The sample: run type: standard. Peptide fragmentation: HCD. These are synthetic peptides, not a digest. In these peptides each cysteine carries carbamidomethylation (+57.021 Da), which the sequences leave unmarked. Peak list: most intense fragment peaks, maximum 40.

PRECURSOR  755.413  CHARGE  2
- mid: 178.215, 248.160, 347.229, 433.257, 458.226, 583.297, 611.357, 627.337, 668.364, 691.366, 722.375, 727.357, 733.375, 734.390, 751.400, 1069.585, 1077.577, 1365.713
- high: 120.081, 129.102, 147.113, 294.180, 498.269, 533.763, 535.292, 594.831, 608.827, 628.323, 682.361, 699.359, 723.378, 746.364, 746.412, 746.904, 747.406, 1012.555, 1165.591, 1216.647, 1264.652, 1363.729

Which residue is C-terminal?
K, that is, lysine.

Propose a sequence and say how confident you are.
IYRHESLLGFFK [0.99]

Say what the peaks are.
747.41: precursor-17(2+) M+1, 608.83: b10(2+), 746.90: precursor-17(2+), 1216.65: b10, 746.41: precursor-18(2+), 682.36: b11(2+), 129.10: y1-18, 294.18: y2, 147.11: y1, 535.29: b9(2+), 1012.56: b8, 498.27: y4, 699.36: b5, 1363.73: b11, 120.08: imm(F), 611.36: y5, 1077.58: y9, 1069.59: b9, 433.26: b3

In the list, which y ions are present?
y1, y2, y4, y5 and y9.